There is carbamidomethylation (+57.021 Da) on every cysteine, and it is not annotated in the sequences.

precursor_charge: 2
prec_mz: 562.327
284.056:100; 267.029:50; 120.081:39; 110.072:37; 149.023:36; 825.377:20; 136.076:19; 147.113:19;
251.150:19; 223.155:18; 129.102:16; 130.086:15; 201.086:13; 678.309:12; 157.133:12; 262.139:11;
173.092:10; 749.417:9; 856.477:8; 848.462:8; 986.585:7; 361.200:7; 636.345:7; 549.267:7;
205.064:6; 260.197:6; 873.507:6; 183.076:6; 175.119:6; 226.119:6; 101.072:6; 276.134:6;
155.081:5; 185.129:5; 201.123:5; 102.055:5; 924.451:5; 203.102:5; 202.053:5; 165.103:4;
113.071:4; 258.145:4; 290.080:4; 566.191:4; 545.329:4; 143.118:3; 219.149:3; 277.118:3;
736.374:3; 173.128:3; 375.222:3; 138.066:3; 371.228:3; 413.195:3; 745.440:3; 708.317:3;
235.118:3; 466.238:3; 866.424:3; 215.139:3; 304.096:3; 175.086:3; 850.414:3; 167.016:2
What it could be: {"HLQSIGLLDK": 0.99}
PTMs: none; Formula: C50H86N14O15; Calculated monoisotopic mass: 1122.6397 Da; Intensity explained: 30%; Bond coverage: 9 of 9; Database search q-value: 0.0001; Taxon: Danio rerio; Measured neutral mass: 1122.639 Da; Stretches of unproven order: none
Annotation:
y1+ 147.11
y2+ 262.14
y3+ 375.22
y5+ 545.33
y7+ 745.44
y8+ 873.51
y9+ 986.59
b2+ 251.15
b4+ 466.24
b6+ 636.35
y1-H2O+ 129.10
y1-NH3+ 130.09
y8-NH3+ 856.48
b3-H2O+ 361.20
a2+ 223.16
internal SIG 258.15
internal SIGL 371.23
Imm-Q 101.07
Imm-H 110.07

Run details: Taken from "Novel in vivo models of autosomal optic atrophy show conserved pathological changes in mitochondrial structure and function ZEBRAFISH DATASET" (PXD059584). The biological material was derived from Danio rerio. Sample conditions: material: larval heads. The protease here was trypsin. Mass spectrometer: Q Exactive. Processing: isotope clusters collapsed and converted to charge 1; other peaks left as measured.